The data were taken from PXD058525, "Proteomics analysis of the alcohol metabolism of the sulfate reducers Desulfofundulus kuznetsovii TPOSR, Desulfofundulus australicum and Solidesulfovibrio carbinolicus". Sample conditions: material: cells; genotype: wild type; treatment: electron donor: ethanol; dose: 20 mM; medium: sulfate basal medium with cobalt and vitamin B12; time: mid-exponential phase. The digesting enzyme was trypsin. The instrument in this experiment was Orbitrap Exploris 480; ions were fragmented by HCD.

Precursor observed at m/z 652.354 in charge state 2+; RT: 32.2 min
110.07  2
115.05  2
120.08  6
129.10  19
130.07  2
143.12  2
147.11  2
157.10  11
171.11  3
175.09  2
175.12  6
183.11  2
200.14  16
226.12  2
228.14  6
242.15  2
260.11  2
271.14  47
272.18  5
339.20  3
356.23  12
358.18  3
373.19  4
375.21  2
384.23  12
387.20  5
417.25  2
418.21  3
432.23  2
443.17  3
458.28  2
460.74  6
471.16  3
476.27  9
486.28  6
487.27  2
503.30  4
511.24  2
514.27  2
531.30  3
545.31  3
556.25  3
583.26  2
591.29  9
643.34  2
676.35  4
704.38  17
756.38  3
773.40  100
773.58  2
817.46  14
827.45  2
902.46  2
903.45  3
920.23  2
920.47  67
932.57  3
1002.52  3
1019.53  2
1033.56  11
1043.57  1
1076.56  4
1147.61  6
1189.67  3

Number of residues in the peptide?
11 amino acid residues.

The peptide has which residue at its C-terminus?
That is arginine (R).

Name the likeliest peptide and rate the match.
GVNIFPMQIER
Estimated probability: 0.90

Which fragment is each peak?
| m/z | ion |
|---|---|
| 773.40 | y6 |
| 920.47 | y7 |
| 271.14 | b3 |
| 129.10 | a2 |
| 200.14 | internal-NI-CO |
| 384.23 | b4 |
| 356.23 | a4 |
| 1033.56 | y8 |
| 157.10 | b2 |
| 175.12 | y1 |
| 228.14 | internal-NI |
| 460.74 | y7 2+ |
| 1147.61 | y9 |
| 120.08 | Imm-F |
| 387.20 | y6 2+ |
| 373.19 | internal-MQI |
| 503.30 | a5 |
| 676.35 | y5 |
| 756.38 | y6-NH3 |
| 531.30 | b5 |
| 545.31 | y4 |
| 903.45 | y7-NH3 |
| 643.34 | p-H2O 2+ |
| 514.27 | b5-NH3 |
| 902.46 | y7-H2O |
| 417.25 | y3 |
| 260.11 | internal-MQ |
| 375.21 | internal-NIF |
| 242.15 | internal-QI |

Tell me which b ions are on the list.
b2, b3, b4 and b5.

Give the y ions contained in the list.
y1, y3, y4, y5, y6, y7, y8 and y9.

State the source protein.
Phenylacetate-coenzyme A ligase (C3Y92_12505, A0A4P6HLI3, Solidesulfovibrio carbinolicus), residues 333 to 343.

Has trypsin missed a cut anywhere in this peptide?
Missed cleavages: none.